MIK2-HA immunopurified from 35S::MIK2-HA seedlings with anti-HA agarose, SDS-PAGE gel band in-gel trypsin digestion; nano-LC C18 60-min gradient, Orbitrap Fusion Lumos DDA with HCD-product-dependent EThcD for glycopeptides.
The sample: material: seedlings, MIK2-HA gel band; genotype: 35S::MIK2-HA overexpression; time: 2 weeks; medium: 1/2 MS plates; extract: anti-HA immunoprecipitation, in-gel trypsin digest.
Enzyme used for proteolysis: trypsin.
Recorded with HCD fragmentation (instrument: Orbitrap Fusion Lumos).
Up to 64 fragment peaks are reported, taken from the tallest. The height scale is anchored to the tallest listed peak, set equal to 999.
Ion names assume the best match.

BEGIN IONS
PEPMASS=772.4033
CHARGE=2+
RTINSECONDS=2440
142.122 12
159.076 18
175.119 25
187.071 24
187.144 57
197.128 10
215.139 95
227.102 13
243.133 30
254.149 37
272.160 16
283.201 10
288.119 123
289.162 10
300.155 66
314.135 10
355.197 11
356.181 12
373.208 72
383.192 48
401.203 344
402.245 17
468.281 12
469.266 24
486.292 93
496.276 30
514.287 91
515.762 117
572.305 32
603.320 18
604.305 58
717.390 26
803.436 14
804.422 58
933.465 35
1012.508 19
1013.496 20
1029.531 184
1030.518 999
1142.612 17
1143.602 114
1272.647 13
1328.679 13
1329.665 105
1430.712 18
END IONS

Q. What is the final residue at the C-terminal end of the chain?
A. Residue: arginine (R).

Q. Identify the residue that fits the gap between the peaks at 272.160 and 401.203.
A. Peak-to-peak difference 129.043; matches glutamate (E), residue mass 129.043.

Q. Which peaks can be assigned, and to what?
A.
1030.518  y_9
401.203  b_4
288.119  int(TGE)
515.762  y_9^2
1143.602  y_10
1329.665  y_12
215.139  b_2
486.292  a_5
514.287  b_5
373.208  a_4
300.155  int(GEL)
804.422  y_7
604.305  y_5
187.144  a_2
383.192  b_4-18
254.149  b_3-18
933.465  y_8
572.305  y_10^2
243.133  int(EL)
496.276  b_5-18
717.390  y_6
175.119  y_1
187.071  int(GE)
1013.496  y_9-17
1012.508  y_9-18
159.076  int(TG)
1430.712  y_13
402.245  y_3
272.160  b_3
227.102  int(PE)
1272.647  y_11
197.128  b_2-18
314.135  int(PES)
289.162  y_2

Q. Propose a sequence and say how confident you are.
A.
* ITGELPESISN(+0.98)INR [very likely, 95%]

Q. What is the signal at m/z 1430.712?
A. That's y_13 at m/z 1430.712, in other words the last 13 residues (TGELPESISNINR), charge 1+.

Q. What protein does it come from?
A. MDIS1-interacting receptor like kinase 2 (MIK2, Q8VZG8), residues 514 to 527 (shared; other genes: 3).